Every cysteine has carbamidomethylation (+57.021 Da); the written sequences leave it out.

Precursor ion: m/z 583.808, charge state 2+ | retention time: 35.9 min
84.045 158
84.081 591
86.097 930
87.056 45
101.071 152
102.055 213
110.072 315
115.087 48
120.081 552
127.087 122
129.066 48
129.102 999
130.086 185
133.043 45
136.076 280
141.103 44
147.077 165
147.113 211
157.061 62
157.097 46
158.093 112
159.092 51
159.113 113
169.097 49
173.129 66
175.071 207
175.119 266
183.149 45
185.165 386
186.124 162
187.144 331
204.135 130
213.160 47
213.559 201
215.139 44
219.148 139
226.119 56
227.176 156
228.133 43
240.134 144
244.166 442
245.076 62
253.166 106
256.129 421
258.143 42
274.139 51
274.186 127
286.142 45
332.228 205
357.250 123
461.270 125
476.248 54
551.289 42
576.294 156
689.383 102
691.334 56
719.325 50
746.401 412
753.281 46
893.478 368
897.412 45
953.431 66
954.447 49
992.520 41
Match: SSVFGLDEKGK 99%
Mods: none | Formula: C51H83N13O18 | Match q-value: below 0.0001 | From protein: Major vault protein (DPMN_006608, A0A9D4MVN2) | Location: 601-611 | Taxon: Dreissena polymorpha
Fragment annotation:
84.045 158 immonium E-H2O
84.081 591 immonium K-NH3
86.097 930 immonium L/I
87.056 45 unassigned
101.071 152 unassigned
102.055 213 immonium E
110.072 315 unassigned
115.087 48 unassigned
120.081 552 immonium F
127.087 122 unassigned
129.066 48 unassigned
129.102 999 y(1)-H2O
130.086 185 y(1)-NH3
133.043 45 unassigned
136.076 280 unassigned
141.103 44 unassigned
147.077 165 a(2)
147.113 211 y(1)
157.061 62 b(2)-H2O
157.097 46 unassigned
158.093 112 unassigned
159.092 51 unassigned
159.113 113 unassigned
169.097 49 unassigned
173.129 66 unassigned
175.071 207 b(2)
175.119 266 unassigned
183.149 45 unassigned
185.165 386 unassigned
186.124 162 y(2)-H2O
187.144 331 unassigned
204.135 130 y(2)
213.160 47 unassigned
213.559 201 unassigned
215.139 44 unassigned
219.148 139 unassigned
226.119 56 unassigned
227.176 156 unassigned
228.133 43 unassigned
240.134 144 unassigned
244.166 442 unassigned
245.076 62 unassigned
253.166 106 unassigned
256.129 421 b(3)-H2O
258.143 42 unassigned
274.139 51 b(3)
274.186 127 unassigned
286.142 45 internal GLD
332.228 205 y(3)
357.250 123 unassigned
461.270 125 y(4)
476.248 54 unassigned
551.289 42 unassigned
576.294 156 y(5)
689.383 102 y(6)
691.334 56 unassigned
719.325 50 unassigned
746.401 412 y(7)
753.281 46 unassigned
893.478 368 y(8)
897.412 45 unassigned
953.431 66 unassigned
954.447 49 unassigned
992.520 41 unassigned

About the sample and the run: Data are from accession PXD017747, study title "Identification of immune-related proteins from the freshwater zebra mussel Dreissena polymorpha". This sample is of Dreissena polymorpha origin. Proteolysis: trypsin. Note that the instrument was Q Exactive HF.